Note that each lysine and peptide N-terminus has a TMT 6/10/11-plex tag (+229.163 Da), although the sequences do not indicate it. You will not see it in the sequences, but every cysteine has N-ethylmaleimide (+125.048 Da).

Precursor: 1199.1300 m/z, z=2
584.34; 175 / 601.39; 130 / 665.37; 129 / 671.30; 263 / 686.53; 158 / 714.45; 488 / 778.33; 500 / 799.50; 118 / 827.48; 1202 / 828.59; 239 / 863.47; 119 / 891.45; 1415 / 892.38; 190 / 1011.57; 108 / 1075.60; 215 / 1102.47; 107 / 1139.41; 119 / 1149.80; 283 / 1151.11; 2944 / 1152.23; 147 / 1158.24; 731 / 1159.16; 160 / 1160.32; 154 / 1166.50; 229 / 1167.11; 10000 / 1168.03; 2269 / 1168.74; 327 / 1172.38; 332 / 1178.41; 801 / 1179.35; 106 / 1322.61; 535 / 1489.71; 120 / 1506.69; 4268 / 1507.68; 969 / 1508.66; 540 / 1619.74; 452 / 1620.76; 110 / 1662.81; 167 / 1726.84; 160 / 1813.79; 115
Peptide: M[Oxidation]SGGSLIPSPNQQALSPQPSR
How sure: 0.90
PTMs: oxidation on M1 | Formula: C98[13C]4H170N29[15N]O34S | Error: +5.6 ppm | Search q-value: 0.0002 | Protein match: Mitochondrial antiviral-signaling protein (Mavs, Q8VCF0) | Order taken from the database: M1-L6, P8-S9, N11-L15, P17-R21
Assigned peaks:
584.34,y5
671.30,y6
1322.61,y12
1506.69,y14
1619.74,y15
778.33,b6
891.45,b7
1075.60,b9
1172.38,b10
1726.84,b15
892.38,b7 M+1
1507.68,y14 M+1
1620.76,y15 M+1

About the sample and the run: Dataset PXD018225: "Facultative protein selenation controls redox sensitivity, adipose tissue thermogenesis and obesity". Sample: Mus musculus. Cleavage enzyme: trypsin. Which instrument and fragmentation? LTQ Orbitrap Velos and CID. MS2 resolution: low (0.5 m/z tolerance).